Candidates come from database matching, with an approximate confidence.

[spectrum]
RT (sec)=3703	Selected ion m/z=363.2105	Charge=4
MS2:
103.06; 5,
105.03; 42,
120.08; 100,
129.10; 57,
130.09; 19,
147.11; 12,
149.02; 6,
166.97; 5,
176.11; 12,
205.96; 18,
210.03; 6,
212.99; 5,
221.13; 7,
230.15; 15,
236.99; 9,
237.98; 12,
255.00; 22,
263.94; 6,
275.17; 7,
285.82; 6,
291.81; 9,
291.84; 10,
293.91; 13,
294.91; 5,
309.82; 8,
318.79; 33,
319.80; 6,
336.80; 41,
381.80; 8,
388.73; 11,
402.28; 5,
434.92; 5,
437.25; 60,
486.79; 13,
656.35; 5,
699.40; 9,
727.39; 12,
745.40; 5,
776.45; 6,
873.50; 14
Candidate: FTTKVPFRPTGAK (prob. 0.99)
Mods: none | Chemical formula: C68H108N18O17 | Explained intensity: 53% | Bonds covered: 6 of 12 | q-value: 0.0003 | Protein's organism: Trypanosoma cruzi | Observed mass: 1448.813 Da
Peak annotations:
120.08: Imm-F
437.25: y8^2+
129.10: y1-18
130.09: y1-17
230.15: int TK
873.50: y8
486.79: y9^2+
147.11: y1
388.73: y7^2+
291.84: y8^3+
221.13: a2
275.17: y3
776.45: y7
656.35: int PFRPTG
434.92: y12^3+

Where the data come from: The study covers Leishmania tarentolae and Trypanosoma cruzi strain CL Brener. The digest was prepared with trypsin. Mass spectrometer: Q Exactive.